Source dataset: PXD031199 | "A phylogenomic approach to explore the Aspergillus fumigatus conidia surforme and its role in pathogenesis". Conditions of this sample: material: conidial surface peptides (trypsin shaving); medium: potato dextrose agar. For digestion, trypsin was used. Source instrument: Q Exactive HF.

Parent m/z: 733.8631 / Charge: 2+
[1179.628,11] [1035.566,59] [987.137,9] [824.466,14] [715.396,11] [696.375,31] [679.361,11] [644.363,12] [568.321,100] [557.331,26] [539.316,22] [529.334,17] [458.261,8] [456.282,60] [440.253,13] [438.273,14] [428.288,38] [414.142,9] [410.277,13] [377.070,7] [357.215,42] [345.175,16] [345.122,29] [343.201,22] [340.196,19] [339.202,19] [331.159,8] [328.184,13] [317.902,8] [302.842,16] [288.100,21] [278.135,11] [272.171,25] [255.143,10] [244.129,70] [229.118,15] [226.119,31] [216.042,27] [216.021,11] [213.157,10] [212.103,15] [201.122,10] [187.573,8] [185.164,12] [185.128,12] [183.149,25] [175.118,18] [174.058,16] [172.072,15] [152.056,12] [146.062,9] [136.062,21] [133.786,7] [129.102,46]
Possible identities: {"[Acetyl]-MNGSPNKQPQAPR": "almost certain, 99%"}
Modified residues: acetylation on the N-terminus; Calculated mass: 1465.7096 Da; Mass error: +1.4 ppm; Matched intensity: 34%; Bonds covered: 9 of 12; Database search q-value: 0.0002; From protein: Cucumopine synthase C-terminal helical bundle domain-containing protein (ALT_6591, A0AAN4PLY5); Location: 1-13; Measured neutral mass: 1465.712 Da; Order not fixed by the main ion series: P5-N6, P9-A11
Fragment ions: 568.32: y5, 1035.57: y9, 696.38: y6, 345.12: b3, 272.17: y2, 288.10: b2, 340.20: internal-PNK, 175.12: y1, 174.06: b1, 824.47: y7, 679.36: y6-NH3, 1179.63: y11, 255.14: y2-NH3, 414.14: b4-H2O, 146.06: a1